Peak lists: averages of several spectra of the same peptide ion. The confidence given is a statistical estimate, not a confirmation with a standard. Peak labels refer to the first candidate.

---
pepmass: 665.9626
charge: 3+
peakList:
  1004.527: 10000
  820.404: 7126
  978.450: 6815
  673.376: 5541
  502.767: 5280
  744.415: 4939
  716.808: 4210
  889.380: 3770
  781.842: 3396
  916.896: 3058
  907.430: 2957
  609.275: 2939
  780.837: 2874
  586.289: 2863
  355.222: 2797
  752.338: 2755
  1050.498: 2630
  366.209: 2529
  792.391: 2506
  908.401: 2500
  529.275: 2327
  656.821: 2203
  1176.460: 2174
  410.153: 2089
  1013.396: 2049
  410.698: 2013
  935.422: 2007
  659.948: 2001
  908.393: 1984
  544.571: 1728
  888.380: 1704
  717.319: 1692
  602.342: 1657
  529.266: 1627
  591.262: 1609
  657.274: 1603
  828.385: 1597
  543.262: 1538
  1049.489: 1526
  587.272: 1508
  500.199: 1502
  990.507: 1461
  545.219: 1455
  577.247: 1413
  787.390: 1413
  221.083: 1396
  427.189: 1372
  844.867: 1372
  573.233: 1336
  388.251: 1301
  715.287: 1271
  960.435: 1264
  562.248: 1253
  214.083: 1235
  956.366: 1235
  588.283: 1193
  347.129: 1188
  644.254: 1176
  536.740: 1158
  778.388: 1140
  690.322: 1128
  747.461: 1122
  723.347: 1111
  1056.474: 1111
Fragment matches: 366.209 [y3 +PHL], 529.275 [y4 +Y], 586.289 [y5 +G], 723.347 [y6 +H], 820.404 [y7 +P], 410.698 [y7++], 935.422 [y8 +D], 536.740 [y9++ +H], 716.808 [y12++ +WSS], 752.338 [y13++ +A], 780.837 [y14++ +G], 844.867 [y16++ +GA], 888.380 [y17++ +S], 916.896 [y18++ +G], 221.083 [b2 +YG], 1176.460 [b12], 347.129 [b4-H2O], 659.948 [precursor-H2O+++], 717.319 [y12++ isotope]
Rank 1: YGSGAGAWSSHDPHGYPHL, 99%
Chemical formula: C90H118N26O27 | Theoretical neutral mass: 1994.8660 Da | Matched intensity: 31% | Bond coverage: 13 of 18 | Order not fixed by the main ion series: G4-A5, W8-S10, P17-L19

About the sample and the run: Sampled organism(s): Zea mays. Ions fragmented via CID.